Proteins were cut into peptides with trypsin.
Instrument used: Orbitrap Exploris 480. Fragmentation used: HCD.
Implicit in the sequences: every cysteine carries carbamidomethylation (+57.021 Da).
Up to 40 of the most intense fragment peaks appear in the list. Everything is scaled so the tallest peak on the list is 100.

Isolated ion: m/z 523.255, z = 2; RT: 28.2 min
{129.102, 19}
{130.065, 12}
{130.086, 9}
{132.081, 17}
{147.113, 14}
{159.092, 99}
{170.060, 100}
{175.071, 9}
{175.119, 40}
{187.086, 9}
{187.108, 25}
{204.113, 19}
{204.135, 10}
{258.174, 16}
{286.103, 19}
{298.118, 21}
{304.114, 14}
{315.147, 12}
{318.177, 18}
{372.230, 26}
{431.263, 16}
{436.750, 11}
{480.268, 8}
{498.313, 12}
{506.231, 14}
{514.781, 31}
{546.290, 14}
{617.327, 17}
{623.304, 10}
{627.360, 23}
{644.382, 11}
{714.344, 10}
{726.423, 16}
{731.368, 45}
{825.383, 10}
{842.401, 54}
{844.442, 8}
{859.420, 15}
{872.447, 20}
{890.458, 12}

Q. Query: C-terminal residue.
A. Lysine, written K.

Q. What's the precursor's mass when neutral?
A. 1044.495 Da, which is the difference m/z − 1.00728 multiplied by 2.

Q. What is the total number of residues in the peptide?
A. It has 9 residues.

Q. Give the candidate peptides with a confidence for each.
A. {"WQNADLNGK": 0.99}

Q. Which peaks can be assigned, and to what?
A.
147.11,y1
204.14,y2
318.18,y3
431.26,y4
546.29,y5
617.33,y6
731.37,y7
859.42,y8
315.15,b2
129.10,y1-H2O
130.09,y1-NH3
187.11,y2-NH3
714.34,y7-NH3
842.40,y8-NH3
298.12,b2-NH3
159.09,imm(W)